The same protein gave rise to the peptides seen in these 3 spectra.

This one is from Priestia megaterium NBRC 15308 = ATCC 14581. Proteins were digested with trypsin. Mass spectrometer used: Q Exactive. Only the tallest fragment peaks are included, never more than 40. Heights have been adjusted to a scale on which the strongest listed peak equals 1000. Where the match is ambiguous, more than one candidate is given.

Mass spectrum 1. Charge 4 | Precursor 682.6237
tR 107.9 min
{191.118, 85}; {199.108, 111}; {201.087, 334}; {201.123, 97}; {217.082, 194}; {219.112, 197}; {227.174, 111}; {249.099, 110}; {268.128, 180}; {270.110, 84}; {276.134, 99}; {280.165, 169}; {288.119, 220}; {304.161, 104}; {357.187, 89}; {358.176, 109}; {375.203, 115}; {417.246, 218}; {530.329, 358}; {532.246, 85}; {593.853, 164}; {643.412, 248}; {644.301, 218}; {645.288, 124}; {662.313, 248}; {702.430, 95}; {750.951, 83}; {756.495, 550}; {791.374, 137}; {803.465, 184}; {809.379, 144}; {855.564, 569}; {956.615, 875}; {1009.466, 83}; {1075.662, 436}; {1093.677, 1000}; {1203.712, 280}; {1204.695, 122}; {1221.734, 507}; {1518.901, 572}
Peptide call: QFVSEAFAELSPTVQHTVLLLLER (confident)
What each peak is:
191.118	int. AF-CO
199.108	int. PT
201.087	int. EA
201.123	int. LS
217.082	int. SE
219.112	int. AF
227.174	int. LL
270.110	int. SEA-H2O
276.134	b_2+
288.119	int. SEA
304.161	y_2+
357.187	b_3-H2O+
358.176	b_3-NH3+
375.203	b_3+
417.246	y_3+
530.329	y_4+
643.412	y_5+
644.301	b_6-H2O+
645.288	b_6-NH3+
662.313	b_6+
702.430	y_12-H2O++
750.951	y_13-H2O++
756.495	y_6+
791.374	b_7-H2O+
803.465	y_14++
809.379	b_7+
855.564	y_7+
956.615	y_8+
1009.466	b_9+
1075.662	y_9-H2O+
1093.677	y_9+
1203.712	y_10-H2O+
1204.695	y_10-NH3+
1221.734	y_10+
1518.901	y_13+

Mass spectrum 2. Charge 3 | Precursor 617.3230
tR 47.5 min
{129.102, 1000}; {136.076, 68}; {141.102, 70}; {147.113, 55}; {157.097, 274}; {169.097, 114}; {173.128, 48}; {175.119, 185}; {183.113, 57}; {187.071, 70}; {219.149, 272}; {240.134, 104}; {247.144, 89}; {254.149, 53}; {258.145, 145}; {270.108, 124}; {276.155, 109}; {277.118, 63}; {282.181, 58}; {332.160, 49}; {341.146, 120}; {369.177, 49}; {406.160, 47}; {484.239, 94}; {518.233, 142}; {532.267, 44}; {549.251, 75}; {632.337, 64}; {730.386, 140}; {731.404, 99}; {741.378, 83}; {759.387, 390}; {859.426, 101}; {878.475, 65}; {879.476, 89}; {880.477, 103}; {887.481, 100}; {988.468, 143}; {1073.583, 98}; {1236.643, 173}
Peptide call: GVADATVYSVKPLSADEK (confident)
What each peak is:
129.102	a_2+
136.076	immonium Y
147.113	y_1+
157.097	b_2+
187.071	int. AD
258.145	y_2-H2O+
276.155	y_2+
484.239	int. PLSAD
549.251	y_5+
730.386	b_15++
741.378	y_7-H2O+
759.387	y_7+
887.481	y_8+
1073.583	y_10+
1236.643	y_11+

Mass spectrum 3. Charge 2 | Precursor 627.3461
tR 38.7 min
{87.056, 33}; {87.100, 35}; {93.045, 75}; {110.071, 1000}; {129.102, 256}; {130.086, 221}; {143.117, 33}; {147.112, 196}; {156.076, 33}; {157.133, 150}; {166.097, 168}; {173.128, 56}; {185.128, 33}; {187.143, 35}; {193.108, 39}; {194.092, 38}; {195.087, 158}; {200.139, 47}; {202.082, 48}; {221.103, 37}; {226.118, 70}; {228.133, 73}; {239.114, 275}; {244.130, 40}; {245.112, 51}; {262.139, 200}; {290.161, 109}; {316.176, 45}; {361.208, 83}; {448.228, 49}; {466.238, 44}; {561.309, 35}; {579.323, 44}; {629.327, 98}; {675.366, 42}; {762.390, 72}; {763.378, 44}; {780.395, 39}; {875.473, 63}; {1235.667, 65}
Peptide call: HTLNISNIVDK (confident)
What each peak is:
87.056	immonium N
110.071	immonium H
129.102	y_1-H2O+
130.086	y_1-NH3+
147.112	y_1+
200.139	int. LN-CO
202.082	int. SN
221.103	b_2-H2O+
228.133	int. LN
239.114	b_2+
244.130	y_2-H2O+
245.112	y_2-NH3+
262.139	y_2+
361.208	y_3+
448.228	b_4-H2O+
466.238	b_4+
561.309	b_5-H2O+
579.323	b_5+
675.366	y_6+
762.390	b_7-H2O+
763.378	b_7-NH3+
780.395	b_7+
875.473	b_8-H2O+

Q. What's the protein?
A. ATP synthase subunit delta (atpH, A0A0B6A7Z2).

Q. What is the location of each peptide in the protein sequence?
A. QFVSEAFAELSPTVQHTVLLLLER (60-83), GVADATVYSVKPLSADEK (105-122), HTLNISNIVDK (136-146).

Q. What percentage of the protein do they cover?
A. 53 of 181 residues; coverage 29%.